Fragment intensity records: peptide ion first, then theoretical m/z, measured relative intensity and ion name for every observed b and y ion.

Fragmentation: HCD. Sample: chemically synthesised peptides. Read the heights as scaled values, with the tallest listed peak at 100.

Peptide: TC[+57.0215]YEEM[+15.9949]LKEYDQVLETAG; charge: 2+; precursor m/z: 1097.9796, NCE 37
147.076	18	y2
248.124	21	y3
262.086	100	b2
425.149	22	b3
554.192	17	b4
600.749	8	b9^2
683.234	14	b5
739.794	24	b11^2
830.270	14	b6
943.354	17	b7
1071.448	8	b8
1200.491	24	b9
1478.581	8	b11

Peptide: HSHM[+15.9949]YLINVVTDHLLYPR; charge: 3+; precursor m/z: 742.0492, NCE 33
175.119	50	y1
225.098	43	b2
272.172	44	y2
336.632	9	b5^2
393.174	33	b6^2
399.735	19	y6^2
435.235	31	y3
449.716	18	b7^2
506.737	84	b8^2
507.772	18	y8^2
548.319	43	y4
556.271	30	b9^2
661.403	38	y5
663.862	5	y11^2
672.256	6	b5
785.340	23	b6
798.462	60	y6
898.424	14	b7
913.489	100	y7
1000.525	16	y16^2
1014.537	85	y8
1111.535	31	b9
1113.605	58	y9
1212.674	10	y10
1326.716	18	y11

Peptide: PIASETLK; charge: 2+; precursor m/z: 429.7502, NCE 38
147.113	90	y1
211.144	43	b2
260.197	43	y2
282.181	15	b3
361.245	43	y3
369.213	8	b4
490.287	11	y4
498.256	10	b5
577.319	24	y5
648.356	100	y6
761.440	38	y7

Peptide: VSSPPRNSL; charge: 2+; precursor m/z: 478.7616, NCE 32
132.102	3	y1
187.108	18	b2
219.134	2	y2
293.669	3	y5^2
342.195	72	y6^2
385.711	6	y7^2
489.278	6	y4
586.331	100	y5
683.383	86	y6
770.416	74	y7
857.448	73	y8

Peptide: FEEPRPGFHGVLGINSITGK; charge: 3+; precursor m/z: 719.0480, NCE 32
147.113	10	y1
204.134	28	y2
277.118	32	b2
305.182	45	y3
406.161	7	b3
418.266	7	y4
505.298	8	y5
549.262	23	b9^2
577.773	100	b10^2
598.343	7	y12^2
619.341	14	y6
627.307	49	b11^2
659.315	7	b5
683.849	21	b12^2
712.359	26	b13^2
732.425	7	y7
748.915	3	y15^2
768.902	12	b14^2
789.446	46	y8
813.389	5	b7
825.923	14	b15^2
869.439	16	b16^2
875.492	29	y17^2
902.531	44	y9
925.981	2	b17^2
940.013	10	y18^2
960.457	36	b8
1001.599	8	y10
1004.534	7	y19^2
1005.016	8	b19^2
1058.620	26	y11
1097.516	8	b9
1253.606	4	b11

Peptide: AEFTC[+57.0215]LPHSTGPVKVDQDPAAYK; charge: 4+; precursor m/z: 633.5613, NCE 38
147.113	30	y1
201.087	65	b2
310.176	33	y2
348.155	4	b3
381.213	22	y3
452.250	7	y4
522.234	3	b9^2
549.303	100	y5
567.793	7	y10^2
571.625	4	y16^3
603.976	6	y17^3
664.330	8	y6
694.364	6	y13^2
695.014	3	y19^3
744.888	5	y14^2
788.404	12	y15^2
792.389	10	y7
856.934	7	y16^2
905.460	21	y17^2
907.416	17	y8
962.002	4	y18^2
1006.484	18	y9
1042.017	4	y19^2
1134.579	5	y10
1387.722	4	y13
1575.801	3	y15